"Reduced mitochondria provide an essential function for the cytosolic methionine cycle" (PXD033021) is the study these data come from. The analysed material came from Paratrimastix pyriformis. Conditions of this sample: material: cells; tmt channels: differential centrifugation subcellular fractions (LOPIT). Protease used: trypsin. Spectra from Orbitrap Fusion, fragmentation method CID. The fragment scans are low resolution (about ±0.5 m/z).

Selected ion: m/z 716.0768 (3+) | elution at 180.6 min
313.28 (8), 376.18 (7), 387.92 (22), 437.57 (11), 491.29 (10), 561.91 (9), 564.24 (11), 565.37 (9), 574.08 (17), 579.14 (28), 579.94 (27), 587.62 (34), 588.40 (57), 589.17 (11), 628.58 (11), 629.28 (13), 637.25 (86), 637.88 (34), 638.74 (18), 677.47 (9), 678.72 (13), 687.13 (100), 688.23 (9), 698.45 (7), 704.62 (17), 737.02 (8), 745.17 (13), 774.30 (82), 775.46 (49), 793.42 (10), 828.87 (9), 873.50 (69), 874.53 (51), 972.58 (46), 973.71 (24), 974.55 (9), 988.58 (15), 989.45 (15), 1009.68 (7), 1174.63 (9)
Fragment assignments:
ion	m/z
y6^2	387.92
y4	564.24
b8^2	587.62
b9-H2O^2 or y10-NH3^2	628.58
b9^2 or y10^2	637.25
y5	677.47
b10^2	687.13
y6	774.30
y6 iso1	775.46
y7	873.50
y8	972.58
y8 iso1	973.71
b7	988.58
b8	1174.63
ID: (+229.16)-TLSTLENWVVPIFELR
Probability: 99%
Mods: a TMT 6/10/11-plex tag on the N-terminus; Precursor mass error: +2.3 ppm; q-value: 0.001; Protein: Uncharacterized protein (PAPYR_3174, A0ABQ8UQI3); Position in protein: 130-145; Stretches of unproven order: T1-N7, F13-R16